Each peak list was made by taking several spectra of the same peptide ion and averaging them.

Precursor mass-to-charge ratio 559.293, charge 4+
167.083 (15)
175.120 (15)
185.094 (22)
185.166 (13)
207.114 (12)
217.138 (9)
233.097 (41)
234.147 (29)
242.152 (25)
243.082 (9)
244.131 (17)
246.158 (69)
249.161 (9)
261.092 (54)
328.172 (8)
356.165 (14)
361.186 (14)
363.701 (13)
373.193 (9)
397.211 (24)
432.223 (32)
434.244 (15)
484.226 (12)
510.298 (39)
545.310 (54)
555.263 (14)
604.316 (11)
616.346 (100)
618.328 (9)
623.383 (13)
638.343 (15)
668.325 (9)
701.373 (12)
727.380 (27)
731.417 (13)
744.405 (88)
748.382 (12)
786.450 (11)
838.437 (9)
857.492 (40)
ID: AYKAPSLYQTNPNYILYSK
Certainty: very likely
Modified residues: none
Elemental formula: C105H156N24O30
Monoisotopic mass: 2233.1419 Da
Cleavages seen: 8 of 18
Protein's organism: Escherichia coli
Residues the ladder does not order: A1-A4, P5-S6, Y8-N13, S18-K19
Fragment annotation:
| m/z | ion |
|---|---|
| 207.11 | a2 |
| 234.15 | y2 |
| 397.21 | y3 |
| 434.24 | b4 |
| 510.30 | y4 |
| 618.33 | b6 |
| 623.38 | y5 |
| 731.42 | b7 |
| 786.45 | y6 |

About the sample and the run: Species: Escherichia coli. Fragmentation mode: HCD.